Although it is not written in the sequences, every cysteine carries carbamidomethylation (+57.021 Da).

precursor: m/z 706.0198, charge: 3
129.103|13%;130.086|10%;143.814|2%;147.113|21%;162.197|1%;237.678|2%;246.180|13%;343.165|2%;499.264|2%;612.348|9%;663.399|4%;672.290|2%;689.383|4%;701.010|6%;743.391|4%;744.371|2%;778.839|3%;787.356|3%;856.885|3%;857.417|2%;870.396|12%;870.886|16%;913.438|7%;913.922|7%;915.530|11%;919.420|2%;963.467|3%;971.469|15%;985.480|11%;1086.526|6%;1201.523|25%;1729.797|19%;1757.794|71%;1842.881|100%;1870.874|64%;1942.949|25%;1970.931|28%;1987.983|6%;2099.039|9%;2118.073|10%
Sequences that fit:
#1 RVNELMNNDDERSPSIVK (prob. 99%)
Mods: none
Formula: C86H146N28O32S
Mass error: -0.1 ppm
Intensity explained: 81%
Bond coverage: 10 of 17
Protein: Kinesin-like protein KIF20B isoform X1 (LOC113499871, A0A7E5W7P1)
Measured neutral mass: 2115.038 Da
Order not fixed by the main ion series: R1-E4, E11-S13, P14-S15
Marked peaks:
ion	m/z
y16-H2O+	1842.881
b15+	1757.794
b16+	1870.874
y17-NH3+	1942.949
b10+	1201.523
y1+	147.113
y15-NH3+	1729.797
b15-NH3++	870.886
b8+	971.469
y2+	246.180
y1-H2O+	129.103
b15-H2O++	870.396
b17++	985.480
y8+	915.530
y1-NH3+	130.086
b5+	612.348
b6+	743.391
b13-NH3++	778.839
b13++	787.356
b4+	499.264
b7+	857.417
internal VNE	343.165

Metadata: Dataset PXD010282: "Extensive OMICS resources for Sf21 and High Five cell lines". The study's record names Spodoptera frugiperda and Trichoplusia ni. The sample: strain: High Five; material: cells; extract: tryptic peptides, high pH reversed-phase prefractionated; method: MaxQuant Andromeda peak list, HCD FTMS. Protease used: trypsin. Fragment peaks have been charge-reduced to 1+ wherever their charge could be determined.